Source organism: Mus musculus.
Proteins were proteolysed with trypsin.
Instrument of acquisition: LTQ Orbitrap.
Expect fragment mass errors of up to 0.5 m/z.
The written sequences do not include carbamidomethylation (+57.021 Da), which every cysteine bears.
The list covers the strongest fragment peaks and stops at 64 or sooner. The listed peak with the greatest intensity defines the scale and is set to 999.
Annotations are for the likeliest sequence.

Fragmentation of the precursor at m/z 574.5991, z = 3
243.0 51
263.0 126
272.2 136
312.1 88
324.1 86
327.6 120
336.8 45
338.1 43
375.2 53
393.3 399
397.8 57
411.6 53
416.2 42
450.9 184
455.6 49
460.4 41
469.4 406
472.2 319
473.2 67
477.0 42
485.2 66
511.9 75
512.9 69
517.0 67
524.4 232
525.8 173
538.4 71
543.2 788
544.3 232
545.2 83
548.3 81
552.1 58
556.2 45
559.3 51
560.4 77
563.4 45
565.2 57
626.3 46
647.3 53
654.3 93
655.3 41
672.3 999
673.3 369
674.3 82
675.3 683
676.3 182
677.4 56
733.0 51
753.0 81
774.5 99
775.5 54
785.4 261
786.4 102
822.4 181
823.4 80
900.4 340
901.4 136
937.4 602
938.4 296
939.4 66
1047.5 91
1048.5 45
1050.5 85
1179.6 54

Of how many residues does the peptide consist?
Residues: 14.

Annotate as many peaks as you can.
312.1 [y2 +HR], 472.2 [y3 +C], 543.2 [y4 +A], 272.2 [y4(2+)], 672.3 [y5 +E], 336.8 [y5(2+)], 785.4 [y6 +I], 393.3 [y6(2+)], 900.4 [y7 +D], 450.9 [y7(2+)], 1047.5 [y8 +F], 524.4 [y8(2+)], 733.0 [y12(2+)], 416.2 [b4], 675.3 [b6 +CV], 822.4 [b7 +F], 411.6 [b7(2+)], 937.4 [b8 +D], 469.4 [b8(2+)], 1050.5 [b9 +I], 525.8 [b9(2+)], 1179.6 [b10 +E], 774.5 [b13(2+) +ACH], 559.3 [b5-17], 548.3 [a5], 647.3 [a6], 654.3 [y5-18 or y10(2+)], 473.2 [y3 M+1], 544.3 [y4 M+1], 673.3 [y5 M+1], 676.3 [b6 M+1], 786.4 [y6 M+1], 823.4 [b7 M+1], 901.4 [y7 M+1], 938.4 [b8 M+1], 1048.5 [y8 M+1]

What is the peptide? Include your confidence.
TRASCVFDIEACHR
Certainty: near certain, 99%

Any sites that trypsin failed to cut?
1, namely after R2.

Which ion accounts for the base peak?
Peak m/z 672.3 -> y5: the last 5 residues (EACHR), charge 1+.

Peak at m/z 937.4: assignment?
Identity of m/z 937.4: b8 - the first 8 residues (TRASCVFD), charge 1+.